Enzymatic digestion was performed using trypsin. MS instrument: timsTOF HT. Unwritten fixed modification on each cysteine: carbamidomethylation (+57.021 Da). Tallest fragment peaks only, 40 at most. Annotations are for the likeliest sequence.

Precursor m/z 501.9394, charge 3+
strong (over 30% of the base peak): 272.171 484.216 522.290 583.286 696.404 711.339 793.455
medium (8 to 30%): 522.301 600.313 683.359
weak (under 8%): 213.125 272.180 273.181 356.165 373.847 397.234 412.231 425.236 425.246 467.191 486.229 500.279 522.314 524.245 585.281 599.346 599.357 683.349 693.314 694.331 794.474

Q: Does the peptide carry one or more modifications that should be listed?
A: No.

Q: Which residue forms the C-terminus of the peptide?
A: Arginine, i.e. R.

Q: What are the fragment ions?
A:
272.17  y2
397.23  y7(2+)
425.24  internal PVLD
467.19  b4-NH3
484.22  b4
500.28  y4
522.29  internal PPVLD
583.29  b5
599.35  y5
683.35  a6
696.40  y6
711.34  b6
793.46  y7

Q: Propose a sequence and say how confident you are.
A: RDPDVQPPVLDPR 99%

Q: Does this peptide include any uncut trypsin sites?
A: Missed cleavages: 1; C-terminal to R1.

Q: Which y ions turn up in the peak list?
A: y2, y4, y5, y6 and y7.